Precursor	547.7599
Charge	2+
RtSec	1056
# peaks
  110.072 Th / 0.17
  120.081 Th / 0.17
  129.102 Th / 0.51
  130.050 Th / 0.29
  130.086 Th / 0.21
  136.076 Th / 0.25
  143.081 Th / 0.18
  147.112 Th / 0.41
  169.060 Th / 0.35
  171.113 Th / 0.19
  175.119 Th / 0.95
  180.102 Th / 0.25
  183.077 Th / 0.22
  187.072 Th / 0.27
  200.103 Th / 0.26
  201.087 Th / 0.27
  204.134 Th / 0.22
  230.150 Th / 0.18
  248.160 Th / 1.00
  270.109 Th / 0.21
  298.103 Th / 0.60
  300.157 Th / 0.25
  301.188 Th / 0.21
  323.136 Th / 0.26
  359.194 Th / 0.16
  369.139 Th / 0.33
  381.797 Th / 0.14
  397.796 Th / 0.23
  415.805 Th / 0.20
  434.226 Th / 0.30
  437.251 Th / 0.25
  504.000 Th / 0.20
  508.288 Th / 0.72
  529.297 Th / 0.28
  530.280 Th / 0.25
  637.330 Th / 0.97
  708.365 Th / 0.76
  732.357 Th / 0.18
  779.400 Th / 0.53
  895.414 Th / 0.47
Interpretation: EGEAAEAYVR
Confidence in the match: firm
Modifications: none
Elemental formula: C46H71N13O18
Theoretical neutral mass: 1093.5040 Da
Backbone bonds with an ion: 7 of 9
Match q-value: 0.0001
Neutral mass: 1093.505 Da
Matched peaks:
136.08: Imm-Y
143.08: int(AA)
169.06: b2-H2O
175.12: y1
183.08: int(EA-H2O)
187.07: b2
201.09: int(EA)
298.10: b3-H2O
369.14: b4-H2O
437.25: y3
508.29: y4
637.33: y5
708.37: y6
779.40: y7

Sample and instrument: Proteolytic enzyme: trypsin. Spectra were acquired by HCD fragmentation; the instrument was Q Exactive.